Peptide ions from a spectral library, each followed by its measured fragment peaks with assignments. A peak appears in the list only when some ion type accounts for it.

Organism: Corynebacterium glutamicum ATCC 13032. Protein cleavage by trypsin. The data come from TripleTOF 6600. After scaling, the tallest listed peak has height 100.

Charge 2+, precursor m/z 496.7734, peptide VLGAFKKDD
120.082	45	imm(F)
185.165	94	a2
377.166	100	y3
487.243	12	y4-H2O
505.253	26	y4
652.331	15	y5
723.379	10	y6
762.388	6	y7-H2O
780.378	6	y7
893.472	6	y8
Reliability: secure